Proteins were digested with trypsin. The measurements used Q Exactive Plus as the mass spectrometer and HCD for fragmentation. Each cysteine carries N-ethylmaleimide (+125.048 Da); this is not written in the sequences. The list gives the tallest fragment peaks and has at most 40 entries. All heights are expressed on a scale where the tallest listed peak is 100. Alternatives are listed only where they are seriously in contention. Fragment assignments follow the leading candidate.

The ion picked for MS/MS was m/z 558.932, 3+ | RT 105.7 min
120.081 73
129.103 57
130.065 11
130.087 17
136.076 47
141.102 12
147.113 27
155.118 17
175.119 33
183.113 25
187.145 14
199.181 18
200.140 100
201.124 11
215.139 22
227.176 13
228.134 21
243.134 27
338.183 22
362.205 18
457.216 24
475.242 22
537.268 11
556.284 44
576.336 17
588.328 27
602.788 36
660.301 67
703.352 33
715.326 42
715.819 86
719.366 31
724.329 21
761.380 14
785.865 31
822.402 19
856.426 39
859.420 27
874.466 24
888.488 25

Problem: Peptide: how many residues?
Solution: Peptide length = 13 residues.

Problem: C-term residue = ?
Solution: R, arginine.

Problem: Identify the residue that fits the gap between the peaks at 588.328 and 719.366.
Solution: Subtraction gives 131.038, which matches the residue mass of methionine (M) (131.040).

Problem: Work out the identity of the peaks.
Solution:
imm Y: 136.076
y1: 175.119
a2: 200.140
b2: 228.134
y2: 338.183
y3: 475.242
y4: 588.328
y9(2+): 602.788
y10(2+): 660.301
y11-18(2+): 715.326
y11-17(2+): 715.819
y5: 719.366
y11(2+): 724.329
y6: 856.426

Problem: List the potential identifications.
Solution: NLQDGYQHMLHYR (confidence 99%)